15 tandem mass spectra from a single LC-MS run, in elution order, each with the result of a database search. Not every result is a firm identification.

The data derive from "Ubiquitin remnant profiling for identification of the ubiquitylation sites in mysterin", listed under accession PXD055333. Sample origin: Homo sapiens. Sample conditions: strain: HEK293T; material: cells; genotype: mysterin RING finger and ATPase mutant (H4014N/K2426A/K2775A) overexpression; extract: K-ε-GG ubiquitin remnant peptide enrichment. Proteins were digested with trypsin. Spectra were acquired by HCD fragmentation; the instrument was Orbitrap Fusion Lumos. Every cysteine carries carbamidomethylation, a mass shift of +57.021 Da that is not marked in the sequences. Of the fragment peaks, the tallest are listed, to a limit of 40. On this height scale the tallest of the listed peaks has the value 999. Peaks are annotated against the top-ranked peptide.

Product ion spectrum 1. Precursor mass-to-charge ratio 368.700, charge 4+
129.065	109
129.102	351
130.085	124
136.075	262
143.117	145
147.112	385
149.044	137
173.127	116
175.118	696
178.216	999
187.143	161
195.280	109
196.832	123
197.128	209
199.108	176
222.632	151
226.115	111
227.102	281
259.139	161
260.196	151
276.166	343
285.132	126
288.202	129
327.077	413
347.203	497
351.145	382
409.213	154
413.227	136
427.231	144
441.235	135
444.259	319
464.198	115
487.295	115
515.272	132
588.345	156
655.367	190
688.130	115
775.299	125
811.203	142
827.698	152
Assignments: [(175.118, "y1 +R"), (276.166, "y2 +T"), (347.203, "y3 +A"), (444.259, "y4 +P"), (222.632, "y4(2+)"), (409.213, "y7(2+) +PEF"), (655.367, "b4"), (441.235, "b6(2+) +PE"), (259.139, "y2-NH3"), (427.231, "y4-NH3")]
Call: KK[GG]HFPEFPATR (confidence 85%) or K[GG]KHFPEFPATR (confidence 15%)
The site of the modification is ambiguous.
Formula: C68H102N20O17; Explained intensity: 31%; Source protein: Coiled-coil domain-containing protein 50 (CCDC50, Q8IVM0)

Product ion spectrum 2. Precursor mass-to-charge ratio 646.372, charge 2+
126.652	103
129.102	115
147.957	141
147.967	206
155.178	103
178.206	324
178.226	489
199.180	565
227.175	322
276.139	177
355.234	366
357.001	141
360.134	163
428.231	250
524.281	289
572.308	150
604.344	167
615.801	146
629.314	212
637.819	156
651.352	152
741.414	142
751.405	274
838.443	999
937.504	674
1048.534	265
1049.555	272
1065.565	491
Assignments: [(604.344, "y4"), (751.405, "y5 +F"), (838.443, "y6 +S"), (937.504, "y7 +V"), (1065.565, "y8 +Q"), (227.175, "b2 +IL"), (355.234, "b3 +Q"), (129.102, "y1-H2O"), (1048.534, "y8-NH3"), (524.281, "y8-H2O(2+)"), (199.180, "a2")]
Call: ILQVSFK[GG]TNK (confidence 95%)
Formula: C58H98N16O17; Explained intensity: 58%; Source protein: ELAV-like protein 1 (ELAVL1, Q15717)

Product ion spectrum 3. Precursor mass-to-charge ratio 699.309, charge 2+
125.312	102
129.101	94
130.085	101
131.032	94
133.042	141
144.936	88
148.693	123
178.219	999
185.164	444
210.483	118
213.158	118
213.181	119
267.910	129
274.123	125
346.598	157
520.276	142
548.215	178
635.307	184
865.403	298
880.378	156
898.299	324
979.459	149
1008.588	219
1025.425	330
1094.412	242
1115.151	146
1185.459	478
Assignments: [(520.276, "y4"), (635.307, "y5 +D"), (865.403, "y7 +TE"), (1025.425, "y8 +C"), (1185.459, "y9 +C"), (213.158, "b2 +VI"), (129.101, "y1-H2O"), (130.085, "y1-NH3"), (185.164, "a2"), (133.042, "immonium C(cam)")]
Call: VICCTEDMLEK (confidence 99%)
Formula: C56H96N14O21S3; Explained intensity: 40%; Source protein: Methylthioribose-1-phosphate isomerase (MRI1, Q9BV20)

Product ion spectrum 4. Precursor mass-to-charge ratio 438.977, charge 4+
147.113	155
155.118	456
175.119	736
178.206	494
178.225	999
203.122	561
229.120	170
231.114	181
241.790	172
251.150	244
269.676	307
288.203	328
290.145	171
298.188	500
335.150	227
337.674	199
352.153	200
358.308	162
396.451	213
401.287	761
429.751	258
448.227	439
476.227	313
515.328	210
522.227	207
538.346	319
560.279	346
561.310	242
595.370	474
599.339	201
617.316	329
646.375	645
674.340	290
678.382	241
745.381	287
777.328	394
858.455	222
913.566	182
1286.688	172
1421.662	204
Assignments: [(175.119, "y1 +R"), (335.150, "y2 +C"), (674.340, "y4 +PK[GG]"), (337.674, "y4(2+)"), (745.381, "y5 +A"), (858.455, "y6 +L"), (448.227, "b8(2+)")]
Call: LPSDPFTHLAPK[GG]CR (confidence 90%)
Formula: C77H121N23O22S; Explained intensity: 18%; Source protein: Endoribonuclease Dicer (DICER1, Q9UPY3)

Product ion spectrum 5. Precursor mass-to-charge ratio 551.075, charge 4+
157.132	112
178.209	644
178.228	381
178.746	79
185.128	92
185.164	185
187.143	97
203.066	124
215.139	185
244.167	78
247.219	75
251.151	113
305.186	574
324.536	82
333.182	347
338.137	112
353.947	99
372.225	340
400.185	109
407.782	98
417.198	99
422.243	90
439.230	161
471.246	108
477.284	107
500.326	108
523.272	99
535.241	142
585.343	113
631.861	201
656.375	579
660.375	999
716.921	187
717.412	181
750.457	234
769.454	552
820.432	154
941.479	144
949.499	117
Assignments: [(372.225, "y4"), (500.326, "y5 +K"), (750.457, "y7 +HI"), (631.861, "y12(2+)"), (660.375, "y13(2+) +G"), (716.921, "y14(2+) +L"), (585.343, "b5"), (656.375, "b6 +A"), (769.454, "b7 +I"), (717.412, "b14-H2O(2+)"), (157.132, "LA-CO internal"), (185.128, "LA internal"), (251.151, "IH internal"), (400.185, "GVDQ internal")]
Call: SK[GG]LAAAILGGVDQIHIKPGAK (confidence 90%)
Formula: C98H169N29O28; Explained intensity: 47%; Source protein: rRNA 2'-O-methyltransferase fibrillarin (FBL, P22087)

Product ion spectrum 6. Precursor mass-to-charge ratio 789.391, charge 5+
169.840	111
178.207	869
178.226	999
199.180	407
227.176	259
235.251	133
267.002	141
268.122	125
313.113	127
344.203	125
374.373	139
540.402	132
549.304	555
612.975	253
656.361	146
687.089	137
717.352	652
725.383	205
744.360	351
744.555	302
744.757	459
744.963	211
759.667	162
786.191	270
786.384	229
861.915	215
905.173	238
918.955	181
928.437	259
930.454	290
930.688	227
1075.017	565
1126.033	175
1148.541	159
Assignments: [(549.304, "y9(2+)"), (656.361, "y11(2+) +VD"), (1075.017, "y19(2+)"), (1148.541, "y28(3+)"), (227.176, "b2 +LL"), (199.180, "a2")]
Call: LLTGDCQK[GG]NIHLWTPTDGGSWHVDQRPFVGHTR (confidence 60%) or anything else (confidence 40%)

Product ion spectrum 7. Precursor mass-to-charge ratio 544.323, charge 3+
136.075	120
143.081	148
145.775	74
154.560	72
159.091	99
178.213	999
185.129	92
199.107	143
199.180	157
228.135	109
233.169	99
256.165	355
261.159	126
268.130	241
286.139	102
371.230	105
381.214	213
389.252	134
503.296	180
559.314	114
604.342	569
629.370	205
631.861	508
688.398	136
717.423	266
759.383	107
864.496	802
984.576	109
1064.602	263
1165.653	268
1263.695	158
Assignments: [(389.252, "y2 +K[GG]K"), (503.296, "y3 +N"), (604.342, "y4 +T"), (717.423, "y5 +L"), (864.496, "y6 +F"), (1064.602, "y8 +SI"), (1165.653, "y9 +T"), (631.861, "y10(2+) +P"), (688.398, "y11(2+) +L"), (143.081, "b2 +AA"), (256.165, "b3 +I"), (185.129, "AI internal"), (199.107, "PT internal"), (261.159, "IF internal"), (268.130, "PTS-H2O internal"), (286.139, "PTS internal")]
Call: AAILPTSIFLTNK[GG]K (confidence 90%) or AAILPTSIFLTNKK[GG] (confidence 5%)
The site of the modification is ambiguous.
Formula: C75H127N19O21; Explained intensity: 61%; Source protein: Protein arginine N-methyltransferase 5 (PRMT5, O14744)

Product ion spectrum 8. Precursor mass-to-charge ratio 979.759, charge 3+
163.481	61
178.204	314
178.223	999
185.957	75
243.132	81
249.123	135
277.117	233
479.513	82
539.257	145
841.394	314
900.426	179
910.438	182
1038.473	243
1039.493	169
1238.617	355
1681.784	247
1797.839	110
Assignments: [(539.257, "y4"), (910.438, "y6 +EK[GG]"), (1238.617, "y9 +SLQ"), (1681.784, "y12 +PCW"), (841.394, "y12(2+)"), (277.117, "b2 +EF"), (249.123, "a2")]
Call: EFLESQEDYDPCWSLQEK[GG]YNSR (confidence 60%) or anything else (confidence 40%)

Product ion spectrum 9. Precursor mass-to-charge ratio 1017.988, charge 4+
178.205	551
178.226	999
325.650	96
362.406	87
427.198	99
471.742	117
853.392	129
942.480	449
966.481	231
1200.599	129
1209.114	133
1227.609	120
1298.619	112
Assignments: [(942.480, "y7"), (471.742, "y7(2+)"), (1227.609, "y10 +GEV"), (853.392, "b8"), (427.198, "b8(2+)"), (966.481, "b9 +I"), (1298.619, "b12 +FGQ")]
Call: HCLSAANVIFGQTGK[GG]ISATEDTPEAEGEVPELYHQR (confidence 60%) or anything else (confidence 40%)

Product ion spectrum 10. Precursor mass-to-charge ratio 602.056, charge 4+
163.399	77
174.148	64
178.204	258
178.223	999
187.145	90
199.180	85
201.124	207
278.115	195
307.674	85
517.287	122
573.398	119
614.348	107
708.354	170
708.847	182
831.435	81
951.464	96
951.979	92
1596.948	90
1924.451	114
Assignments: [(708.354, "y11(2+)"), (951.464, "y16(2+)"), (278.115, "b2 +YN")]
Call: YNILGTNTIMDK[GG]MM[Oxidation]VAGFKK (confidence 20%) or YNILGTNTIM[Oxidation]DKMMVAGFK[GG]K (confidence 20%) or YNILGTNTIMDK[GG]M[Oxidation]MVAGFKK (confidence 15%) or YNILGTNTIM[Oxidation]DK[GG]MMVAGFKK (confidence 5%) or anything else (confidence 40%)
The site of the modification is ambiguous.

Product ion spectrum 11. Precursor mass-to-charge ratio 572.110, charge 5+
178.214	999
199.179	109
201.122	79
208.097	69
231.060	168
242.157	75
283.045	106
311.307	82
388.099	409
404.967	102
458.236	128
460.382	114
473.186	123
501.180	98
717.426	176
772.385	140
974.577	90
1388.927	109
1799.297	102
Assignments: [(717.426, "y5"), (974.577, "y8 +SGI"), (458.236, "b4"), (772.385, "b7 +LSN")]
Call: SRVDLSNVLDLHAFDSLSGISLQK[GG]K (confidence 50%) or SRVDLSNVLDLHAFDSLSGISLQKK[GG] (confidence 10%) or anything else (confidence 40%)
The site of the modification is ambiguous.

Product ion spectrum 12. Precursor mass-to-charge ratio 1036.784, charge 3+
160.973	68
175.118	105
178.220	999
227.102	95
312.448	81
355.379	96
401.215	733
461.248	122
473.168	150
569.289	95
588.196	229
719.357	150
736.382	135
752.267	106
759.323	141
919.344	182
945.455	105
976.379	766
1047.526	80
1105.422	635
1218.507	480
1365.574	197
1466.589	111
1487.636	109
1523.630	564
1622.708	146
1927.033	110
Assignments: [(175.118, "y1 +R"), (401.215, "y3 +PE"), (759.323, "y6 +QDD"), (919.344, "y7 +C"), (976.379, "y8 +G"), (1105.422, "y9 +E"), (1218.507, "y10 +L"), (1365.574, "y11 +F"), (1523.630, "y13 +GT"), (1622.708, "y14 +V"), (736.382, "b5"), (719.357, "b5-NH3"), (945.455, "b7-NH3"), (227.102, "PE internal"), (461.248, "K[GG]FA internal"), (473.168, "PEMD internal"), (588.196, "PEMDD internal")]
Call: QFK[GG]FAPEMDDYVGTFLEGCQDDPER (confidence 90%)
Formula: C135H194N34O47S2; Explained intensity: 73%; Source protein: Myb-binding protein 1A (MYBBP1A, Q9BQG0)

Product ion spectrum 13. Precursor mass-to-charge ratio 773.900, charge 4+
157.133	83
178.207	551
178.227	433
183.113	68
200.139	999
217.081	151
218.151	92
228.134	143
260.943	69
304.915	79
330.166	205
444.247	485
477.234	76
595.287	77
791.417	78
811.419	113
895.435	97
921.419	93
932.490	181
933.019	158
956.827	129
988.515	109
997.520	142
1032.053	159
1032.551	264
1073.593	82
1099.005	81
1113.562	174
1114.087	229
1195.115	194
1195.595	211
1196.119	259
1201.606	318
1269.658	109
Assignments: [(218.151, "y2 +AK"), (444.247, "y4 +PE"), (932.490, "y8"), (1201.606, "y11 +PTA"), (1032.053, "y18(2+)"), (1195.115, "y20(2+) +YY"), (228.134, "b2 +NI"), (330.166, "y3-NH3"), (200.139, "a2"), (217.081, "SE internal"), (477.234, "SELF internal"), (1032.551, "y18(2+) iso1")]
Call: NISELFYYAQK[GG]AVLHPTAPLYDPEAK (confidence 90%)
Formula: C144H214N34O42; Explained intensity: 49%; Source protein: Mitochondrial Rho GTPase 2 (RHOT2, Q8IXI1)

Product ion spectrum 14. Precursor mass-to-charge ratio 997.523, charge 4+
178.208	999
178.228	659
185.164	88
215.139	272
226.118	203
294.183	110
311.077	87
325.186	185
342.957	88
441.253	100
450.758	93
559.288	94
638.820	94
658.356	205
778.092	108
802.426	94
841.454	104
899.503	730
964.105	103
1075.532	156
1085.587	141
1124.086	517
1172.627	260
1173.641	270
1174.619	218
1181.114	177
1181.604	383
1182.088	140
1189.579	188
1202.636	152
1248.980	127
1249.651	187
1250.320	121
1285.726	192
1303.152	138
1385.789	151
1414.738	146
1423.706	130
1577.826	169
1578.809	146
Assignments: [(294.183, "y2 +FK"), (441.253, "y3 +F"), (899.503, "y7"), (1085.587, "y9 +SV"), (1172.627, "y10 +S"), (1285.726, "y11 +I"), (1414.738, "y12 +E"), (1577.826, "y13 +Y"), (1124.086, "y19(2+)"), (1248.980, "y32(3+)"), (215.139, "a2"), (325.186, "PQV internal"), (559.288, "PQVSF internal"), (658.356, "PQVSFV internal"), (1173.641, "y10 iso1")]
Call: ELPQVSFVK[GG]LEAEGVPEVSEKYEISSVPTFLFFK (confidence 70%) or ELPQVSFVKLEAEGVPEVSEK[GG]YEISSVPTFLFFK (confidence 20%)
The site of the modification is ambiguous.
Source protein: Glutaredoxin-3 (GLRX3, O76003)

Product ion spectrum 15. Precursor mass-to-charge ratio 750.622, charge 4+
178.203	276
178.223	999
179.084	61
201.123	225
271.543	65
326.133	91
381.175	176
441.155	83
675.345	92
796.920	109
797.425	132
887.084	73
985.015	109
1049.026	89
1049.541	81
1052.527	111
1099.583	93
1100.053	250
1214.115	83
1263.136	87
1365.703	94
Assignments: [(675.345, "y6"), (1052.527, "y9 +TYL"), (1365.703, "y11 +AK[GG]"), (796.920, "y13(2+) +VQ"), (1049.026, "y17(2+)"), (1263.136, "y21(2+)"), (326.133, "b3-H2O"), (201.123, "a2"), (797.425, "y13(2+) iso1")]
Call: EVDMVDITEDFLVQAK[GG]TYLGEEGKR (confidence 90%)
Formula: C130H207N33O46S; Explained intensity: 30%; Source protein: N-terminal Xaa-Pro-Lys N-methyltransferase 1 (NTMT1, Q9BV86)